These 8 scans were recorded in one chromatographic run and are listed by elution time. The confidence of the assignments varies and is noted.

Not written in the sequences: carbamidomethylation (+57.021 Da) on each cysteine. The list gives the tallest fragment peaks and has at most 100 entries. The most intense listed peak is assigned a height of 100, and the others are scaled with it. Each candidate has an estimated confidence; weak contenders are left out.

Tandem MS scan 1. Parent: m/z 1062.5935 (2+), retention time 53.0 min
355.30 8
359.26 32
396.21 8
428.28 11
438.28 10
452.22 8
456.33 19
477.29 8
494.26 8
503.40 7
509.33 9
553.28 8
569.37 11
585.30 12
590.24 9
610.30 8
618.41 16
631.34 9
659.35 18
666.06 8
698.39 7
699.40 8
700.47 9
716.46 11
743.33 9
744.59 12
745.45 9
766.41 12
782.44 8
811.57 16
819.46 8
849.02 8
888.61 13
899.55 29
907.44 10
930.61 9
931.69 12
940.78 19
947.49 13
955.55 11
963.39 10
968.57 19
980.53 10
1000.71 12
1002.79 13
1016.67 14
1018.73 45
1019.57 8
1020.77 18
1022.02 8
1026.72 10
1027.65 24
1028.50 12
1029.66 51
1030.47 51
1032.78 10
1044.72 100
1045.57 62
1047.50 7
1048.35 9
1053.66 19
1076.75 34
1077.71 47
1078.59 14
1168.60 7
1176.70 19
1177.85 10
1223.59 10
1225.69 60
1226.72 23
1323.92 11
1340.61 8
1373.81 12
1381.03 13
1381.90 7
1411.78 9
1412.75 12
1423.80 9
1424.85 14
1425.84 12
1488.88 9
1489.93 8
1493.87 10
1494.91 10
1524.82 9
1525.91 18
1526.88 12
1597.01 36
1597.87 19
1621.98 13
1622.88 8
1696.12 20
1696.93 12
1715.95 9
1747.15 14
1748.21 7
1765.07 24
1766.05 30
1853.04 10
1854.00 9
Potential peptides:
* LGASVVATTM[Oxidation]VPHVIASIPDK picked at isotope +2, 0.45
Neutral mass: 2123.172 Da (M+2 peak)
Peaks accounted for:
359.26 → y3+
428.28 → b5+
509.33 → b6-H2O+
699.40 → b8+
743.33 → y7+
782.44 → b9-H2O+
947.49 → b10+
1076.75 → y10+
1423.80 → y13+
1524.82 → y14+

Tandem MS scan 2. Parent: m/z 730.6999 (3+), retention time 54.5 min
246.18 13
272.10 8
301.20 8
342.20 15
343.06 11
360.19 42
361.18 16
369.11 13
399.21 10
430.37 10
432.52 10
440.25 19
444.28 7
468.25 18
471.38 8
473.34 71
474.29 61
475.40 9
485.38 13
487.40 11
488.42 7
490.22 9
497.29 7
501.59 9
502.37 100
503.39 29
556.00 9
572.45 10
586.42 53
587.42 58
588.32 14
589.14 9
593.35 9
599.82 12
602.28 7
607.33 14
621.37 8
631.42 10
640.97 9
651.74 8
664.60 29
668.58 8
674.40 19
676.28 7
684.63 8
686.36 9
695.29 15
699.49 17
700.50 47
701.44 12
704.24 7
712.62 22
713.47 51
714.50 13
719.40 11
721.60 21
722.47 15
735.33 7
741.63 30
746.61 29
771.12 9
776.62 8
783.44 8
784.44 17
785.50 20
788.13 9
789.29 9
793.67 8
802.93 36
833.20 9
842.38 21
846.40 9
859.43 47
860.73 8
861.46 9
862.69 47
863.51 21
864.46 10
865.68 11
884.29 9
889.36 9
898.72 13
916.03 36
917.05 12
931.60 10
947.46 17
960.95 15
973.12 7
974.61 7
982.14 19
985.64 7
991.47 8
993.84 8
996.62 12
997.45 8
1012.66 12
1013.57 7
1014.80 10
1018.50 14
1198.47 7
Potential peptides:
* YGGTEVKYDGQ[Deamidated]EYLLLNAR, 0.80
Neutral mass: 2189.078 Da
Peaks accounted for:
246.18 → y2+
342.20 → y3-H2O+
360.19 → y3+
473.34 → y4+
490.22 → b5-H2O+
586.42 → y5+
607.33 → b6+
699.49 → y6+
735.33 → b7+
746.61 → b13++
783.44 → y13-H2O++
802.93 → b14++
842.38 → y14++
859.43 → b15++
862.69 → y7+
863.51 → y7+ 13C
916.03 → b16++
973.12 → b17++
974.61 → y8-NH3+
985.64 → y17++
991.47 → y8+

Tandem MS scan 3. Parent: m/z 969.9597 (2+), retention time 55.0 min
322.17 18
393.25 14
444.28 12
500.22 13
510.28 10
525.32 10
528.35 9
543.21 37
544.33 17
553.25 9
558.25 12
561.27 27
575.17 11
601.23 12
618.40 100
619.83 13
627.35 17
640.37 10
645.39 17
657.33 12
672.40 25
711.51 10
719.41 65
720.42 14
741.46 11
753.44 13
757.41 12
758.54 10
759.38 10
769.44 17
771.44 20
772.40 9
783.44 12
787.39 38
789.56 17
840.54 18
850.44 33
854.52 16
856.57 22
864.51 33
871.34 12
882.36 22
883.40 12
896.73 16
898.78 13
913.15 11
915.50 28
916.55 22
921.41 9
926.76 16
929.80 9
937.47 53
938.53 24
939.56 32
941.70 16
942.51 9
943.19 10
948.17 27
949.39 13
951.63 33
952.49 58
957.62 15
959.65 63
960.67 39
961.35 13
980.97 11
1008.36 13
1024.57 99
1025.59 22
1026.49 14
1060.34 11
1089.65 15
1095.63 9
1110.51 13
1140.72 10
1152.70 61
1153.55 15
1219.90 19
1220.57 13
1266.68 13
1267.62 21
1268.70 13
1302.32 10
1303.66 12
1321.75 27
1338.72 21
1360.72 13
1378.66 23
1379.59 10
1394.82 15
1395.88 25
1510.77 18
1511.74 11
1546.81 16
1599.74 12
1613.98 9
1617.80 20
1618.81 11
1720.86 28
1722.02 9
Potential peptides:
* IVLDCAN[Deamidated]GASSMTGPAAFR, 0.99
Modifications: deamidation on N7
Matched intensity: 43%
Bond coverage: 12 of 18
Protein's organism: Cutibacterium granulosum
Neutral mass: 1937.905 Da
Peaks accounted for:
322.17 → y2+
393.25 → y3+
561.27 → y5+
618.40 → y6+
672.40 → b6+
719.41 → y7+
720.42 → y7+ 13C
769.44 → b7-H2O+
787.39 → b7+
850.44 → y8+
915.50 → b9+
937.47 → y9+
938.53 → y9+ 13C
1024.57 → y10+
1025.59 → y10+ 13C
1089.65 → b11+
1095.63 → y11+
1152.70 → y12+
1153.55 → y12+ 13C
1220.57 → b12+
1267.62 → y13+
1268.70 → y13+ 13C
1303.66 → b13-H2O+
1338.72 → y14+
1360.72 → b14-H2O+
1378.66 → b14+
1379.59 → b14+ 13C
1546.81 → b16+
1599.74 → b17-H2O+
1617.80 → b17+
1618.81 → b17+ 13C

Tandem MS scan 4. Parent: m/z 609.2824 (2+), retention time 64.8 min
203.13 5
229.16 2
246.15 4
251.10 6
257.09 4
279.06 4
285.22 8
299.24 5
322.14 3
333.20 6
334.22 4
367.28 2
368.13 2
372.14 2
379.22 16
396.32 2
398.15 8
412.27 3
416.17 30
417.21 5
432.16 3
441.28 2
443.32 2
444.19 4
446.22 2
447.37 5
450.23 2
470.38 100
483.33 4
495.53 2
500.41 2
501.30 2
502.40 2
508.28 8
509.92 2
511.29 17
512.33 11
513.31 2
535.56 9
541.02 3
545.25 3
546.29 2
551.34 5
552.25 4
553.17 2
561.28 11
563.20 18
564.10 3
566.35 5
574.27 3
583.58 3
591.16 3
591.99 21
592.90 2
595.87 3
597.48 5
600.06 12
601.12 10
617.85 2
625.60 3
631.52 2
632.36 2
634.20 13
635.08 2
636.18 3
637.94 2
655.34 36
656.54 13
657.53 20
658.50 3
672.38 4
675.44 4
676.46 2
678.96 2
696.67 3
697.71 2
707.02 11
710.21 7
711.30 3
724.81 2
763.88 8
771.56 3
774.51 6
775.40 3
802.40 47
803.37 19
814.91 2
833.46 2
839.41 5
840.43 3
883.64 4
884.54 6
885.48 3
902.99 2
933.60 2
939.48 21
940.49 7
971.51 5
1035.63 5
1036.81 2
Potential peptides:
* FMHFFEGFR, 0.99
Modifications: none
Matched intensity: 50%
Bond coverage: 6 of 8
Protein's organism: Cutibacterium granulosum
Neutral mass: 1216.550 Da
Peaks accounted for:
251.10 → a2+
279.06 → b2+
322.14 → y2+
379.22 → y3+
398.15 → b3-H2O+
416.17 → b3+
417.21 → b3+ 13C
470.38 → y7++
508.28 → y4+
545.25 → b4-H2O+
563.20 → b4+
564.10 → b4+ 13C
600.06 → precursor-H2O++
655.34 → y5+
802.40 → y6+
803.37 → y6+ 13C
839.41 → b6+
840.43 → b6+ 13C
939.48 → y7+
940.49 → y7+ 13C

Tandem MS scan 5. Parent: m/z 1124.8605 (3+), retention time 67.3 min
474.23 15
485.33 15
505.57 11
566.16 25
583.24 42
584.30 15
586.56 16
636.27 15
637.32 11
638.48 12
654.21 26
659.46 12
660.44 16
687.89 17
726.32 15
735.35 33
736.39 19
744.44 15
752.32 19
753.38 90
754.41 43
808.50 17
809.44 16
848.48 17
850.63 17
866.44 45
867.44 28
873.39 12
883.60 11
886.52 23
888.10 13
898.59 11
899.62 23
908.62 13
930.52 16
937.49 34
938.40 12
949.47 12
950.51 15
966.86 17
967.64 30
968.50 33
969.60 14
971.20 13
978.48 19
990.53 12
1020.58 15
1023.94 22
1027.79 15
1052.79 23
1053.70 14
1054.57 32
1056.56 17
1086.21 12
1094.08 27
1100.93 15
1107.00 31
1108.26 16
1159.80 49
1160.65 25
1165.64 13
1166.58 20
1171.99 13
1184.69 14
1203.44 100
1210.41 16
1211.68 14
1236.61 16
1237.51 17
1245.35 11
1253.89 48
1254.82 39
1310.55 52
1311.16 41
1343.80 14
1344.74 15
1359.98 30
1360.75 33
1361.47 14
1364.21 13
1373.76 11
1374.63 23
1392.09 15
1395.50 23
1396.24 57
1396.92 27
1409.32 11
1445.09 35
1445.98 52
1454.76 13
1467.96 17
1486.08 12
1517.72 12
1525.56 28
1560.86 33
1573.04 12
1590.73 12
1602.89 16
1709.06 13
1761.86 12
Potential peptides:
* N[Deamidated]HACVAVLTSPAQYEDLQ[Deamidated]HALDEGGFTAAER, 0.55
* N[Deamidated]HACVAVLTSPAQYEDLQHALDEGGFTAAER picked at isotope +1, 0.30
* N[Deamidated]HACVAVLTSPAQ[Deamidated]YEDLQHALDEGGFTAAER, 0.10
Protein's organism: Cutibacterium granulosum
Neutral mass: 3371.560 Da
Peaks accounted for, assuming the first:
583.24 → b5+
584.30 → b5+ 13C
636.27 → b6-H2O+
654.21 → b6+
735.35 → b7-H2O+
753.38 → b7+
754.41 → b7+ 13C
808.50 → y8+ or y15++
848.48 → b8-H2O+
866.44 → b8+
867.44 → b8+ 13C
930.52 → y17++
937.49 → y9+
938.40 → y9+ 13C
949.47 → b9-H2O+
950.51 → b9-NH3+
967.64 → b9+
1054.57 → b10+
1159.80 → y21++
1165.64 → y11+
1203.44 → y22++
1236.61 → y12+
1253.89 → y23++
1310.55 → y24++
1373.76 → y13+
1445.09 → y27++
1560.86 → y29++

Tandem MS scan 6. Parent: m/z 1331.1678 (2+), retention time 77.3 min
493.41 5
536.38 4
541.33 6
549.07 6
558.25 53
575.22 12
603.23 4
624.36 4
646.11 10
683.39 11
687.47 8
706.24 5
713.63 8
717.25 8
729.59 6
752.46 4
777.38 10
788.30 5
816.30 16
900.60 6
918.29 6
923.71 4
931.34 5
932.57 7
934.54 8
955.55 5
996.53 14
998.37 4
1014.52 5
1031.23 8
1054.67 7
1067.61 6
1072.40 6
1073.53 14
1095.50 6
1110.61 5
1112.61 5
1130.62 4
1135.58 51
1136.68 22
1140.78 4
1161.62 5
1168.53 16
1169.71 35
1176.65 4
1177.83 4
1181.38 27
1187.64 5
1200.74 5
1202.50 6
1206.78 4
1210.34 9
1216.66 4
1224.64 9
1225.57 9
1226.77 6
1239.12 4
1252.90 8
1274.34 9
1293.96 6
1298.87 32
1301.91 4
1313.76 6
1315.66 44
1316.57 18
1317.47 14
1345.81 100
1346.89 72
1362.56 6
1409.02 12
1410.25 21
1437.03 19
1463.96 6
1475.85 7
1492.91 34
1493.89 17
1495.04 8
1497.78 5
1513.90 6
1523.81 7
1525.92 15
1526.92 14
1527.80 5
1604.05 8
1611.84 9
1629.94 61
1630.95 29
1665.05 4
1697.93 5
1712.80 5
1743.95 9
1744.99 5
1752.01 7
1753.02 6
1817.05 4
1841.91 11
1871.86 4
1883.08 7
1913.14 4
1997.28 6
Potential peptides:
* IADAFDADVIHFPIPAFFDNPATR picked at isotope +1, 0.90
Modifications: none
Matched intensity: 52%
Bond coverage: 9 of 23
Neutral mass: 2660.321 Da (M+1 peak)
Peaks accounted for:
541.33 → y5-NH3+
558.25 → y5+
900.60 → b9-H2O+
918.29 → b9+
1135.58 → y10+
1136.68 → y10+ 13C
1140.78 → a11+
1168.53 → b11+
1181.38 → y21++
1274.34 → y23++
1315.66 → b12+
1316.57 → b12+ 13C
1345.81 → y12+
1346.89 → y12+ 13C
1475.85 → y13-NH3+
1492.91 → y13+
1493.89 → y13+ 13C
1525.92 → b14+
1526.92 → b14+ 13C
1611.84 → y14-H2O+
1629.94 → y14+
1630.95 → y14+ 13C
1841.91 → y16+

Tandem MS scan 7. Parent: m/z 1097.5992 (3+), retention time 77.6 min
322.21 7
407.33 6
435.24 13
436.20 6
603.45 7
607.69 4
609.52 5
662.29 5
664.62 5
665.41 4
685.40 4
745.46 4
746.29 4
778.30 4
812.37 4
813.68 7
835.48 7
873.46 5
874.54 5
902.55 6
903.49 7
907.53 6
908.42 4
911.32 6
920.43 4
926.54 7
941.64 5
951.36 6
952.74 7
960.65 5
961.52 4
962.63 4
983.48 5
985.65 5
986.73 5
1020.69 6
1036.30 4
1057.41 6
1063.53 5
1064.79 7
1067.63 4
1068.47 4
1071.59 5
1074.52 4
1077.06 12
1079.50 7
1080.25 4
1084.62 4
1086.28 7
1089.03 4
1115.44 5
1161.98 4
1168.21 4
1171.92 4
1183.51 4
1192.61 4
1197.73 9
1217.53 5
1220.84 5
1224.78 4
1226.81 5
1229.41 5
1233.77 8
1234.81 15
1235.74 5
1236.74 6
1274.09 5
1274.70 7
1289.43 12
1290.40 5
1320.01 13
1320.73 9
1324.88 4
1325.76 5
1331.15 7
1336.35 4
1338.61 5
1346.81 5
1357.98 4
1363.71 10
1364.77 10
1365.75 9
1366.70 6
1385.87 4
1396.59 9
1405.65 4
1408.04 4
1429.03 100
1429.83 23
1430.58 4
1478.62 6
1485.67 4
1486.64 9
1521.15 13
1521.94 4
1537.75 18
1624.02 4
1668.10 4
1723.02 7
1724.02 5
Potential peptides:
* LHAIPVLLQ[Deamidated]LPVGAEDKFEGVIDLIEM[Oxidation]N[Deamidated]AK, 0.65
Neutral mass: 3289.776 Da
Peaks accounted for:
322.21 → b3+
435.24 → b4+
835.48 → y7+
1063.53 → y9+
1429.03 → y26++
1521.15 → y28++
1537.75 → b28++

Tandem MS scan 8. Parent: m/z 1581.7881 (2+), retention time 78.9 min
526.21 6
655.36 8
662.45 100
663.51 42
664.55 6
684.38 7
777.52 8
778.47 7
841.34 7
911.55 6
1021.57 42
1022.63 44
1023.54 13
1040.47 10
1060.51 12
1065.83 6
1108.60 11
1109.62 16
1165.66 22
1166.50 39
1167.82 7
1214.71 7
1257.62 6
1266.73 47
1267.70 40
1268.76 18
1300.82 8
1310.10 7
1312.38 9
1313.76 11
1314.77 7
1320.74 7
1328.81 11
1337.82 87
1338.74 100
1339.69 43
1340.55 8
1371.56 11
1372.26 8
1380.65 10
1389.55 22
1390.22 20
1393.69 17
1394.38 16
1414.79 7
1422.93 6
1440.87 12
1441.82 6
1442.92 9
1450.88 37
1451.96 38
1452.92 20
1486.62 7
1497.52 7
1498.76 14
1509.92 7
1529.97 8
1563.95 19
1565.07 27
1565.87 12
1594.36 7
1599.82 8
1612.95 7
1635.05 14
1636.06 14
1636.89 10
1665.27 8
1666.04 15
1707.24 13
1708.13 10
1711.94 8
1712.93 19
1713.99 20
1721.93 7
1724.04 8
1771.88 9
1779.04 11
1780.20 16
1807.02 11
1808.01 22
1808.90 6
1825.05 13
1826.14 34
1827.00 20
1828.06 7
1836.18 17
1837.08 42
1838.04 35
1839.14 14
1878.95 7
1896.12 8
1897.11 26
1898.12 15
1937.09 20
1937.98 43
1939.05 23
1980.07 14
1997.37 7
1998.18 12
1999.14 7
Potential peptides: no confident match
Neutral mass: 3161.562 Da

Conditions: Organism of origin: Cutibacterium granulosum DSM 20700. The proteins had been digested by trypsin. The peptide ions were fragmented by CID; the mass spectrometer was Orbitrap Fusion Lumos. Fragments were measured at unit resolution, so match them within 0.5 m/z.